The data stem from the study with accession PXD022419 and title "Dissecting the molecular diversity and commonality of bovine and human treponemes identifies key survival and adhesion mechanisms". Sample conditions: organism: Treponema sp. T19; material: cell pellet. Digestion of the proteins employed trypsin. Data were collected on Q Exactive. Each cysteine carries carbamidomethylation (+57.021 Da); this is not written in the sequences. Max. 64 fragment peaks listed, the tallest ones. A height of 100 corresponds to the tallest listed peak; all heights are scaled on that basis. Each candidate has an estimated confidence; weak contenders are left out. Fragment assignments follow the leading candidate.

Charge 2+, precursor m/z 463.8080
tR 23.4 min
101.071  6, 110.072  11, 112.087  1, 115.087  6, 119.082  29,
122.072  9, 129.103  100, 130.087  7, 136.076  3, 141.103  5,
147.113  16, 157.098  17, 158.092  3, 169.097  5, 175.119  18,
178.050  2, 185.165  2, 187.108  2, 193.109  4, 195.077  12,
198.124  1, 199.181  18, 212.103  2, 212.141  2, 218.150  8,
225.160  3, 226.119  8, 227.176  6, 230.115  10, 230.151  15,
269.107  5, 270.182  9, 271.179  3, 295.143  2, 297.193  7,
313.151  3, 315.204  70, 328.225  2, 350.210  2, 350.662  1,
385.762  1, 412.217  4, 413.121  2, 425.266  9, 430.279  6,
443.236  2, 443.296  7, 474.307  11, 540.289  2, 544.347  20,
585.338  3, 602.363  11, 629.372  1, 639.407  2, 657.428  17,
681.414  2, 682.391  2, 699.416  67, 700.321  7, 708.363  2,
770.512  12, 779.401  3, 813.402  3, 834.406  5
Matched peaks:
m/z 147.113: y1 +K
m/z 218.150: y2 +A
m/z 315.204: y3 +P
m/z 443.296: y4 +K
m/z 544.347: y5 +T
m/z 657.428: y6 +L
m/z 770.512: y7 +L
m/z 385.762: y7 2+
m/z 157.098: b2 +GV
m/z 270.182: b3 +L
m/z 130.087: y1-NH3
m/z 297.193: y3-H2O
m/z 129.103: a2
m/z 141.103: int. PA-CO
m/z 169.097: int. PA
m/z 199.181: int. LL-CO
m/z 212.141: int. TK-H2O
m/z 227.176: int. LL
m/z 230.151: int. TK
m/z 328.225: int. LLT
Best candidate: GVLLTKPAK - 99%
Modified residues: none; Precursor mass error: +5.8 ppm; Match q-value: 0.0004; From protein: Outer membrane protein assembly factor BamA (HMPREF9195_01345, A0AA87NRY2); Residues: 205-213; Order not shown by the fragments: G1-V2